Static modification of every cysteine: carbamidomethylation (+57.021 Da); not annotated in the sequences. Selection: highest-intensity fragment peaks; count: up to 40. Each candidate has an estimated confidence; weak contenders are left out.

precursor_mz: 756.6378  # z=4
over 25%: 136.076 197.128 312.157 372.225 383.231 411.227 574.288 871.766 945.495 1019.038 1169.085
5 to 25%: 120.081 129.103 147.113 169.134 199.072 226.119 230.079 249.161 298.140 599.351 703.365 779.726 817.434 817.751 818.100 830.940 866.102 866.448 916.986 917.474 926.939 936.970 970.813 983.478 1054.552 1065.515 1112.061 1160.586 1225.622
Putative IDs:
* (+26)-LGDVYINDAFGTAHRAHSSMVGVNLPQK, highly likely, 90%
Error: +4.5 ppm | Intensity explained: 81% | Bonds covered: 15 of 27 | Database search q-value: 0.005 | Protein match: Phosphoglycerate kinase (PGK1, A0A6J0SUG5) | Protein's organism: Pogona vitticeps | Measured neutral mass: 3022.522 Da | Order not fixed by the main ion series: L1-G2, H14-V23, N24-L25, P26-Q27
Peak labels: Imm-F 120.08 | y1-H2O 129.10 | Imm-Y 136.08 | y1 147.11 | a2 169.13 | b2 197.13 | internal PQ 226.12 | internal ND 230.08 | b3 312.16 | y3 372.23 | a4 383.23 | b4 411.23 | b5 574.29 | y5 599.35 | y20+++ 703.37 | y22+++ 779.73 | y15++ 830.94 | y16++ 866.45 | y24+++ 871.77 | y17++ 916.99 | y18-NH3++ 936.97 | y18++ 945.50 | y19++ 1019.04 | y20++ 1054.55 | y21++ 1112.06 | y22-NH3++ 1160.59 | y22++ 1169.09 | y23++ 1225.62

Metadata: Organisms in this study: Anolis carolinensis and Pogona vitticeps. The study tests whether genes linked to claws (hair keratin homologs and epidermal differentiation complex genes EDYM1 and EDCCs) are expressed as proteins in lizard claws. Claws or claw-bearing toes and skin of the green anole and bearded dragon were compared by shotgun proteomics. Digestion was done with trypsin. Spectra were recorded on Orbitrap Exploris 480 using HCD fragmentation.